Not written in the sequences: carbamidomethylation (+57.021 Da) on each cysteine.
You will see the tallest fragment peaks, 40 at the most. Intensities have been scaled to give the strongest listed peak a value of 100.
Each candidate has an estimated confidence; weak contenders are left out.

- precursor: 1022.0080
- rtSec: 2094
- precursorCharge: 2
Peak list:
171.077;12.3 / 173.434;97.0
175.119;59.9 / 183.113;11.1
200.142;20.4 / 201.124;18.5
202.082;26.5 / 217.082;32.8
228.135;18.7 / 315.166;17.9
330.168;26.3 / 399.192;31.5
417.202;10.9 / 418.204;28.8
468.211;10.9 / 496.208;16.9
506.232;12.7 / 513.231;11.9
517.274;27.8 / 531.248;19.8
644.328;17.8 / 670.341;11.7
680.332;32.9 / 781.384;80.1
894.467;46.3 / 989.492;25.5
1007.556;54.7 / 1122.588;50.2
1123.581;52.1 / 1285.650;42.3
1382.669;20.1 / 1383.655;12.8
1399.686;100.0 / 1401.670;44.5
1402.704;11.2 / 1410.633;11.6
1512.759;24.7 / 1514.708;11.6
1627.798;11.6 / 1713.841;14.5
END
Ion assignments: 175.119 y1 +R; 418.204 y3 +QD; 517.274 y4 +V; 680.332 y5 +Y; 781.384 y6 +T; 894.467 y7 +I; 1007.556 y8 +L; 1122.588 y9 +D; 1285.650 y10 +Y; 1399.686 y11 +N; 1512.759 y12 +I; 1713.841 y14 +SN; 217.082 b2 +TD; 330.168 b3 +I; 417.202 b4 +S; 531.248 b5 +N; 644.328 b6 +I; 1382.669 y11-NH3; 399.192 b4-H2O; 513.231 b5-H2O; 183.113 int. IS-H2O; 200.142 int. NI-CO; 201.124 int. IS; 202.082 int. SN; 228.135 int. NI; 315.166 int. ISN
Proposed sequence: TDISNINYDLITYVQDR - 99%
PTMs: none; Elemental formula: C89H139N23O32; Precursor mass error: +2.8 ppm; Explained intensity: 71%; Cleavages seen: 14 of 16; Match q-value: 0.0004; Measured neutral mass: 2042.001 Da; Stretches of unproven order: T1-D2, Q15-D16

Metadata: Taxon: Fusobacterium nucleatum subsp. nucleatum ATCC 23726. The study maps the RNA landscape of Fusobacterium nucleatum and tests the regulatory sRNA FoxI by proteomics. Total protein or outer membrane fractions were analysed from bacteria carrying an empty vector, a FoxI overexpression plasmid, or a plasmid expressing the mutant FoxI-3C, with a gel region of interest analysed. Sample conditions: strain: ATCC 23726. Peptides were generated by digestion with trypsin. Measured on Orbitrap Fusion (HCD).